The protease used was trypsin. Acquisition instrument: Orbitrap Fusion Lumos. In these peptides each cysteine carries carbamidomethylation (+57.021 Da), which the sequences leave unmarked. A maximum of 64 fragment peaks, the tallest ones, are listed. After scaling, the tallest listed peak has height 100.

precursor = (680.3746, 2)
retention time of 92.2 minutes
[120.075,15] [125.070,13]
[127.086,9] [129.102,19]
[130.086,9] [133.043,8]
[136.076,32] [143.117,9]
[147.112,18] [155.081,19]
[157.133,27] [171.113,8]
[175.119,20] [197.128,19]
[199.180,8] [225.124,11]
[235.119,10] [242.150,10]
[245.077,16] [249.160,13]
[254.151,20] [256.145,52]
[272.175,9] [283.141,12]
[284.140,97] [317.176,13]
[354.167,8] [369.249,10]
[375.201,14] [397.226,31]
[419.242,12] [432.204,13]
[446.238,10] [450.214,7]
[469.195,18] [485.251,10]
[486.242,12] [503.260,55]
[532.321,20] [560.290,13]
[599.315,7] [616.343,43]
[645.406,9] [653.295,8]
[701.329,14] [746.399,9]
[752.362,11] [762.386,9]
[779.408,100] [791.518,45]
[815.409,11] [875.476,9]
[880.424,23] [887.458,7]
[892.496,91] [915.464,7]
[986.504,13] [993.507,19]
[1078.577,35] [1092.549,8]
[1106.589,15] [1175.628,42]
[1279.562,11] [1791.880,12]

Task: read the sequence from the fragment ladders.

The precursor sits at m/z 680.3746 with charge 2+, so the neutral mass is 1358.735 Da.

Start at 19.018 (water plus a proton) and follow the y series from the C-terminus:
y1 147.112: +128.094 = K
y(n) 375.201: +228.089 = tentatively M + P, or N + N, order unknown
y(n) 446.238: +71.037 = A
y(n) 503.260: +57.022 = G
y(n) 616.343: +113.083 = L/I
y(n) 779.408: +163.065 = Y
y(n) 892.496: +113.088 = L/I
y(n) 1078.577: +186.081 = W
y(n) 1175.628: +97.051 = P
The whole peptide (MH+) lies 184.11 above the last y ion, matching tentatively A + L/I, order unknown

These steps get as far as [184.11 Da]PWLYLGA[228.089 Da]K, leaving the gaps open. Mass does not tell L from I, so L stands for either.

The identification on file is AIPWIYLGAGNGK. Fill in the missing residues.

Gap 184.11 -> AI (184.121)
Gap 228.089 -> GNG (228.086)
The whole peptide comes to 1358.735 Da, against 1358.735 measured.

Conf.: almost certain
Interpreted peaks:
mz,ion
147.11,y1
375.20,y4
446.24,y5
503.26,y6
616.34,y7
779.41,y8
892.50,y9
1078.58,y10
1175.63,y11
129.10,y1-H2O
130.09,y1-NH3
599.32,y7-NH3
762.39,y8-NH3
157.13,a2
242.15,internal LGA
397.23,internal IPW
560.29,internal PWIY
136.08,immonium Y